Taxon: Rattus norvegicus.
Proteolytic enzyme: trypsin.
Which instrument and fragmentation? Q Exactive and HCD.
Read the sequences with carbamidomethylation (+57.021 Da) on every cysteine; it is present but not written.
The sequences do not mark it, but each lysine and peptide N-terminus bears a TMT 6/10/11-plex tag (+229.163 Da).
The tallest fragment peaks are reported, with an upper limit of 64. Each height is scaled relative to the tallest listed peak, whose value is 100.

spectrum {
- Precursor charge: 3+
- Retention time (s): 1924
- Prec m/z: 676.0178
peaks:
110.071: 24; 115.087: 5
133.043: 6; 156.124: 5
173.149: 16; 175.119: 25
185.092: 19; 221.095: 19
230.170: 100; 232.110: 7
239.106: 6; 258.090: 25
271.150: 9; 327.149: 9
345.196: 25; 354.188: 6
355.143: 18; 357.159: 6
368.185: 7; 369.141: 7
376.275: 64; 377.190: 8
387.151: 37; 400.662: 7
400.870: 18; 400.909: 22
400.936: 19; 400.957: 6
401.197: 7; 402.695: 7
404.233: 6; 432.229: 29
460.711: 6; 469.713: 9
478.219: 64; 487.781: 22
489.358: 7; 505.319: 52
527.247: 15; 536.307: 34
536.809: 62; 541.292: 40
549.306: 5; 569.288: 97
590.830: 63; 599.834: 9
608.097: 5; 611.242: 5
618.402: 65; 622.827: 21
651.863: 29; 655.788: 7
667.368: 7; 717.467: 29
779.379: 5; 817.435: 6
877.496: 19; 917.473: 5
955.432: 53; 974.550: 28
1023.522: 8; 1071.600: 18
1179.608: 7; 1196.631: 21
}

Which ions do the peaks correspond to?
230.170 is intact tag; 569.288 is b3; 618.402 is y3; 376.275 is y1; 478.219 is b7++; 955.432 is b7; 505.319 is y2; 541.292 is a3; 387.151 is PSSD internal; 536.307 is y7++; 432.229 is b2; 717.467 is y4; 974.550 is y6; 345.196 is b1; 258.090 is PC internal; 110.071 is imm H; 487.781 is y6++; 877.496 is y5; 185.092 is PS internal; 1071.600 is y7; 355.143 is PPC internal; 377.190 is b5++; 368.185 is b5-H2O++; 404.233 is a2; 133.043 is imm C(cam); 357.159 is PCV internal

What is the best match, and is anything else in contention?
DSHPSSDPPCVIEK (0.99)

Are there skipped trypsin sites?
No missed cleavages.

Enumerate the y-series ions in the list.
y1, y2, y3, y4, y5, y6 and y7.

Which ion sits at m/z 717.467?
Peak m/z 717.467 -> y4: the last 4 residues (VIEK), charge 1+.